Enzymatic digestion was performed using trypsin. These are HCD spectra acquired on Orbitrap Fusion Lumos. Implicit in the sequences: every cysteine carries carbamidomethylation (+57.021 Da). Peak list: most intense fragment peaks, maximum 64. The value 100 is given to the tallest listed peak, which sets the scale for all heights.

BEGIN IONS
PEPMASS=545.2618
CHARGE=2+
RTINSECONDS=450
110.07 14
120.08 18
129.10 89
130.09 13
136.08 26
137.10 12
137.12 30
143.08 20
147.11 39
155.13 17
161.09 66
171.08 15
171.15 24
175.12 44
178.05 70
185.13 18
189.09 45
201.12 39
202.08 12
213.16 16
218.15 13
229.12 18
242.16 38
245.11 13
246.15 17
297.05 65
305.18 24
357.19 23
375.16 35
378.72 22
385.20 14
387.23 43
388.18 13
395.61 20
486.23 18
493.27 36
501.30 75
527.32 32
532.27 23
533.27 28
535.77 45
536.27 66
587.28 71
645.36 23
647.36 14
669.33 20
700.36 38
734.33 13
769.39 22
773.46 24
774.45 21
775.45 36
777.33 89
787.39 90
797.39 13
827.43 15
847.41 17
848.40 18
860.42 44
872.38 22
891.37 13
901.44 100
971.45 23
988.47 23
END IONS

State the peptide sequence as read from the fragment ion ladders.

From precursor m/z 545.2618 and charge 2+, the neutral mass comes to 1088.509 Da.

Beginning at water plus a proton (19.018), read the y ions from the C-terminus:
y1 155.13: +136.11 = K(+8.01)
y2 242.16: +87.03 = S
y3 357.19: +115.03 = D
y4 486.23: +129.04 = E
y5 587.28: +101.05 = T
y6 700.36: +113.08 = L/I
y7 787.39: +87.03 = S
y8 901.44: +114.05 = N
y9 988.47: +87.03 = S
Subtracting the last y ion from MH+: 101.05 = T

The assignment is TSNSLTEDSK(+8.01), and calculation gives its mass as 1088.508 Da. These steps cannot tell L from I.

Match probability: 99%
Fragment matches: 137.12 = y1-H2O; 155.13 = y1; 161.09 = a2; 171.08 = b2-H2O; 189.09 = b2; 242.16 = y2; 357.19 = y3; 385.20 = y7-H2O^2+; 486.23 = y4; 587.28 = y5; 700.36 = y6; 769.39 = y7-H2O; 787.39 = y7; 901.44 = y8; 971.45 = y9-NH3; 988.47 = y9